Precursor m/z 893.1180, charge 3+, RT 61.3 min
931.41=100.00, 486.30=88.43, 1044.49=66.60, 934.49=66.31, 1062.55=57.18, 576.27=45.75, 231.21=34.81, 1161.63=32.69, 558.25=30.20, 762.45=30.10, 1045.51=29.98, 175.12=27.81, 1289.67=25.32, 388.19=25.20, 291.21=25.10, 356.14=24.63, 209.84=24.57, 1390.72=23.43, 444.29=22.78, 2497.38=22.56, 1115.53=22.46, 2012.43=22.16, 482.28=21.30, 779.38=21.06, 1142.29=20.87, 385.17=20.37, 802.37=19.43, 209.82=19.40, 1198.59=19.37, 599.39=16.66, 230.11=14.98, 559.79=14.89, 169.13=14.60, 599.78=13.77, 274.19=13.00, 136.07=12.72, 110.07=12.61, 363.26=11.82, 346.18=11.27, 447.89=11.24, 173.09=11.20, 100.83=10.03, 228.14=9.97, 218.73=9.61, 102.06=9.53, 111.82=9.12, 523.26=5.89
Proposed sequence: [+144.1021]-AGDSTPEELATATQVQGDYLPITR (99%)
Calculated monoisotopic mass: 2676.3364 Da | Mass error: -1.6 ppm | Residues the ladder does not order: A1-D3, S4-T5, P6-E7, T11-A12, G17-D18, P21-T23
Explained peaks: 175.12 -> y1 +R; 486.30 -> y4 +PIT; 599.39 -> y5 +L; 762.45 -> y6 +Y; 934.49 -> y8 +GD; 1062.55 -> y9 +Q; 1161.63 -> y10 +V; 1289.67 -> y11 +Q; 1390.72 -> y12 +T; 388.19 -> b3 +[+144.1021]-AGD; 576.27 -> b5 +ST; 802.37 -> b7 +PE; 931.41 -> b8 +E; 1044.49 -> b9 +L; 1115.53 -> b10 +A; 558.25 -> b5-H2O; 173.09 -> internal-AT; 228.14 -> internal-QV; 230.11 -> internal-TQ; 356.14 -> internal-PEE; 102.06 -> E immonium; 136.07 -> Y immonium

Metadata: The study's record names Triticum aestivum and Triticum turgidum subsp. durum. Sample details: material: wholemeal flour (grain); extract: total extractable protein (50% 1-propanol, Tris-HCl, DTT), tryptic peptides; itraq mix: control cultivar (114, 116) and ATI-silenced line (115, 117). The protein sample was treated with trypsin for digestion. Measurements were performed with Q Exactive HF as the instrument.